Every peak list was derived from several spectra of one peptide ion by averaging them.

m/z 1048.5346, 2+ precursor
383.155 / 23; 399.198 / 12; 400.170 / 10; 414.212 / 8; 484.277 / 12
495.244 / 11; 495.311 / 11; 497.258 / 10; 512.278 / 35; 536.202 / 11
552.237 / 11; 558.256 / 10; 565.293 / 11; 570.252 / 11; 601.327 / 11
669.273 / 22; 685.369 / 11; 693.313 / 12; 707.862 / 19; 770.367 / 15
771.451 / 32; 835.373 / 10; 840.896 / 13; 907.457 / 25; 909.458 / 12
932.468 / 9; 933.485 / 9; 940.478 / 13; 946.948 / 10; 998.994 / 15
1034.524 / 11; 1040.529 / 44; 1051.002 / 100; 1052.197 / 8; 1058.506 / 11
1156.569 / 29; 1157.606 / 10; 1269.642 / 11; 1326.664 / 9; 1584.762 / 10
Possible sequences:
- VNANIGNSAVVSSIEEEVHK (probable)
Chemical formula: C88H146N26O33; Explained intensity: 26%; Order taken from the database: N2-N4, G6-S8, A9-V10, V11-I14, E17-K20
Assignments: {"1156.569": "y10", "998.994": "y19(2+)", "399.198": "b4", "512.278": "b5", "770.367": "b8", "940.478": "b10", "1326.664": "b14", "1584.762": "b16", "840.896": "y16-NH3(2+)", "495.244": "b5-NH3", "484.277": "a5"}

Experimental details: The biological material was derived from Zea mays. Peptide fragmentation: CID.